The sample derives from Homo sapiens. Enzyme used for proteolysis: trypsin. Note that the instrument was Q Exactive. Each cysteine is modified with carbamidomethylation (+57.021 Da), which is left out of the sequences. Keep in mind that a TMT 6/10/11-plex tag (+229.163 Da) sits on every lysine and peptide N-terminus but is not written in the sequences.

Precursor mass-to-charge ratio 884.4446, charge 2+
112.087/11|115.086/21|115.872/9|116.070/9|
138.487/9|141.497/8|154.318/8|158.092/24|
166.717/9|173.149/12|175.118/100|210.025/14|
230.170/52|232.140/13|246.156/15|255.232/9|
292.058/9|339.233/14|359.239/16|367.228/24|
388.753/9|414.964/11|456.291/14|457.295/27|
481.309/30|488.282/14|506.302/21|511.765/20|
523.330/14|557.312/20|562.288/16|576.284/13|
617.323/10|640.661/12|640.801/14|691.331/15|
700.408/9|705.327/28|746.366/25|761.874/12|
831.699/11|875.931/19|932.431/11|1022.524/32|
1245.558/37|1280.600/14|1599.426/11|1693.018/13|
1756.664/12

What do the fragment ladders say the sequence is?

With a charge of 2+, the precursor at m/z 884.4446 amounts to 1766.875 Da as a neutral molecule.

y ions: C-terminus first, starting mass water plus a proton (19.018):
y1 175.118: +156.100 = R
y2 246.156: +71.038 = A
y3 359.239: +113.083 = L/I
y4 488.282: +129.043 = E
y5 617.323: +129.041 = E
y6 746.366: +129.043 = E
y? 932.431: +186.065 = possibly W, or A + D, or E + G
y? 1245.558: +313.127 = an unassigned stretch
The whole peptide (MH+) lies 522.32 above the last y ion, matching possibly H + R, after taking off the terminal +229.16

From a start of one proton (1.007), the b ions read from the N-terminal end:
b1 367.228: +366.221 = H with the terminal +229.16
b2 523.330: +156.102 = R
b? 1022.524: +499.194 = an unassigned stretch
b? 1280.600: +258.076 = maybe E + E

Putting the steps together: HR[313.127 Da][186.065 Da]EEELAR. This is not a full sequence. Mass does not tell L from I, so L stands for either.

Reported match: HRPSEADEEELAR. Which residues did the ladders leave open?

Gap 313.127 -> PSE (313.127)
Gap 186.065 -> AD (186.064)
Whole peptide: calculated 1766.875 Da, measured 1766.875.

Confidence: 99%
Matched peaks: y1 (175.118), y2 (246.156), y3 (359.239), y4 (488.282), y5 (617.323), y6 (746.366), y8 (932.431), y11 (1245.558), b1 (367.228), b2 (523.330), b7 (1022.524), b7^2+ (511.765), b8^2+ (576.284), b9 (1280.600), b9^2+ (640.801), b10^2+ (705.327), b11^2+ (761.874), y1-17 (158.092), b2-17 (506.302), a1 (339.233), precursor-17^2+ (875.931), Imm-R-17 (112.087), whole tag (230.170)